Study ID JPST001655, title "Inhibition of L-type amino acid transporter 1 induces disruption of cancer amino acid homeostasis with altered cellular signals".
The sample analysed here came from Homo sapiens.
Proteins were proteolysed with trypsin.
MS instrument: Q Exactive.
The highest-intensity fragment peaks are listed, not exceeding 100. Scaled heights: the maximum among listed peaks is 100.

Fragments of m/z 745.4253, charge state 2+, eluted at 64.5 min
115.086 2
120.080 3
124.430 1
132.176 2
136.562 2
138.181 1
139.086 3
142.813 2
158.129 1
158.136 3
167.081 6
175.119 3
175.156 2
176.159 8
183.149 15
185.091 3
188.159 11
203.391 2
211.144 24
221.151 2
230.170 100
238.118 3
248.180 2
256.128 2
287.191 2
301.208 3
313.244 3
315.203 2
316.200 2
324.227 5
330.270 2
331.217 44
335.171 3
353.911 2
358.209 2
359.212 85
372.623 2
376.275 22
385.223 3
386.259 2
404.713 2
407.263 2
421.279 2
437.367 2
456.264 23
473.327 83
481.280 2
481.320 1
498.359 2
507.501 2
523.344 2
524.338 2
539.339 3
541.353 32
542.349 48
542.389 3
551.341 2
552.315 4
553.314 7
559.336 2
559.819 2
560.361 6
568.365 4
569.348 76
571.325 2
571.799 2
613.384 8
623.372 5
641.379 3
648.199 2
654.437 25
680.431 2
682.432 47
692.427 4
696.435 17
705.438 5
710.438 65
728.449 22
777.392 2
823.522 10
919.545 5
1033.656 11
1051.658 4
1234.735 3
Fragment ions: [(183.15, "int PL-CO"), (211.14, "int PL"), (230.17, "whole tag"), (324.23, "int PLI"), (331.22, "a(1)"), (359.21, "b(1)"), (376.28, "y(1)"), (404.71, "y(5)++"), (421.28, "int PLIP"), (456.26, "b(2)"), (473.33, "y(2)"), (541.35, "a(3)"), (542.35, "y(3)-H3PO4"), (551.34, "b(3)-H2O"), (569.35, "b(3)"), (613.38, "y(4)-H3PO4"), (654.44, "a(4)"), (682.43, "b(4)"), (696.44, "prec-H3PO4++"), (710.44, "y(5)-H3PO4"), (823.52, "y(6)-H3PO4"), (919.55, "b(7)-H3PO4"), (1033.66, "y(8)-H3PO4")]
Plausible peptides:
1) [+229.1629]-EPLIPAS[+79.9663]PK[+229.1629] [99%]
Backbone bonds with an ion: 6 of 8
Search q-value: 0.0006
Protein match: FH1/FH2 domain-containing protein 1 (FHOD1, Q9Y613)
Position in protein: 517-525
Organism: Homo sapiens
Observed mass: 1488.836 Da